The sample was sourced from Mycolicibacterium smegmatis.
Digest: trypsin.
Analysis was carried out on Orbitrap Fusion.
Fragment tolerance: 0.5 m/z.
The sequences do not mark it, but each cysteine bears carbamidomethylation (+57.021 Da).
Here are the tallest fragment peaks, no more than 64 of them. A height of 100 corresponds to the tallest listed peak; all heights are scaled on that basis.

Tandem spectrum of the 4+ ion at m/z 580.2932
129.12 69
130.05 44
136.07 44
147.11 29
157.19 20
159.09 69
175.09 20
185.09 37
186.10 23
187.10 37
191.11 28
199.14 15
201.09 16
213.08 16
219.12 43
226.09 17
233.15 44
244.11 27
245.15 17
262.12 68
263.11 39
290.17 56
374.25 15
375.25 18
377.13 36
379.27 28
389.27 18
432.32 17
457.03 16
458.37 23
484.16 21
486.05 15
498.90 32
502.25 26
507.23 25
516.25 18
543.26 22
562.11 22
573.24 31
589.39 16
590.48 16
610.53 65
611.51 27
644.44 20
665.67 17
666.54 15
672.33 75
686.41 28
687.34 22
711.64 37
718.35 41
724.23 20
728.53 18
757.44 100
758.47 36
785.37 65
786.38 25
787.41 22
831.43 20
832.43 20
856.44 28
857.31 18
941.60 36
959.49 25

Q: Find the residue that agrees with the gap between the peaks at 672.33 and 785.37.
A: gap=113.04; residue=leucine or isoleucine (L/I); residue mass=113.08

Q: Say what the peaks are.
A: 672.33 = b6; 129.12 = y1-18; 159.09 = a2; 262.12 = y2; 785.37 = b7; 610.53 = y10(2+); 136.07 = Imm-Y; 718.35 = y6; 187.10 = b2; 711.64 = y18(3+); 377.13 = y3; 147.11 = y1; 856.44 = b8; 244.11 = y2-18; 959.49 = y8; 786.38 = b7+i; 543.26 = b5; 831.43 = y7; 857.31 = b8+i; 589.39 = y5

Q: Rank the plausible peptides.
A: DAAREELANEPYKLELVDDK
Match probability: 0.99

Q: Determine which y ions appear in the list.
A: y1, y2, y3, y5, y6, y7, y8, y10 and y18.

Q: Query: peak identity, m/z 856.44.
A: m/z: 856.44 | Ion: b8 | Description: the first 8 residues (DAAREELA), charge 1+

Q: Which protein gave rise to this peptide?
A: Threonine--tRNA ligase (thrS, A0QWG2), residues 148 to 167.

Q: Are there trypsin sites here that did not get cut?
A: 2, namely after R4 and K13.